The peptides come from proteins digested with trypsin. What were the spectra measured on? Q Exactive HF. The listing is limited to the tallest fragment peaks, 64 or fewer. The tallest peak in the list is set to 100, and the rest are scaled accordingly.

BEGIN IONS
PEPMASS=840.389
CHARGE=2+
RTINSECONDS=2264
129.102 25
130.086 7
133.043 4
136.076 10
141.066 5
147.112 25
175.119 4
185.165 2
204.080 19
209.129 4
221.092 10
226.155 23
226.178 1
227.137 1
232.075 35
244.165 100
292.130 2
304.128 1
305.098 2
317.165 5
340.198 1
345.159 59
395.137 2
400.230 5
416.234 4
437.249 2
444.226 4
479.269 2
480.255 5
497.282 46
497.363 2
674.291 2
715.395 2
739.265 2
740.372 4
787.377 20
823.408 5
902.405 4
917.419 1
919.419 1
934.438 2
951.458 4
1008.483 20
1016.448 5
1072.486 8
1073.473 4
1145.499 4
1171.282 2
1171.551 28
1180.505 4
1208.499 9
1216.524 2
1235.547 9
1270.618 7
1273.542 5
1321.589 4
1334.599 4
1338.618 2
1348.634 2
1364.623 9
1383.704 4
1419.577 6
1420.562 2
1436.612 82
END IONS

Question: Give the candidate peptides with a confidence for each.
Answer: YGAENDIRC[Carbamidomethyl]EIDPK, 0.99

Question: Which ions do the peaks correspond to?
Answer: 147.112: y1, 244.165: y2, 221.092: b2, 292.130: b3, 919.419: b8, 1208.499: b10, 1321.589: b11, 1436.612: b12, 129.102: y1-H2O, 130.086: y1-NH3, 226.155: y2-H2O, 227.137: y2-NH3, 902.405: b8-NH3, 1419.577: b12-NH3, 1180.505: a10, 133.043: Imm-C(cam), 136.076: Imm-Y

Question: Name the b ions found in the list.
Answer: b2, b3, b8, b10, b11 and b12.